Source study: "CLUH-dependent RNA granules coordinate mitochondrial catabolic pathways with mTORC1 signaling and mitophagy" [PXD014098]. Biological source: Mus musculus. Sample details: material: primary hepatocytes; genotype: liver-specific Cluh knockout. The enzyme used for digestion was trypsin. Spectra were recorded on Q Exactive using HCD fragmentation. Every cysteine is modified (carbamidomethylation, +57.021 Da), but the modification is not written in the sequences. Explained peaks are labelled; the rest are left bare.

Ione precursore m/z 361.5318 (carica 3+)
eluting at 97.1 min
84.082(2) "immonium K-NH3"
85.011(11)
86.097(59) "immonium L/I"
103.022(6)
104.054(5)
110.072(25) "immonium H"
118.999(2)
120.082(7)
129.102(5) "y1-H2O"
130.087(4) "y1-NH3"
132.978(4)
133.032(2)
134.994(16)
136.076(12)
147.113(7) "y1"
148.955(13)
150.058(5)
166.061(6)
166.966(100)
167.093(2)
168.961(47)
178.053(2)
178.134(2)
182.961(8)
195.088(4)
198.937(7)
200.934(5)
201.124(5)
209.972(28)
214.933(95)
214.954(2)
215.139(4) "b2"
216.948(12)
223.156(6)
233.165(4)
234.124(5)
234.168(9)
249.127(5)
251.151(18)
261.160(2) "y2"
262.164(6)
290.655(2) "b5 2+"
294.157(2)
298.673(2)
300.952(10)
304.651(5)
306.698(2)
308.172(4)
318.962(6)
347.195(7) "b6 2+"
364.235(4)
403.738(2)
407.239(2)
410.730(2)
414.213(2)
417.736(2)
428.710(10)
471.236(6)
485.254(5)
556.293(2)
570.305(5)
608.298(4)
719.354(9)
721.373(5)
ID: TLLDHLENK, uncertain, 45% or LIDHLENTK, uncertain, 45%
More than one peptide fits the precursor and some of the fragments.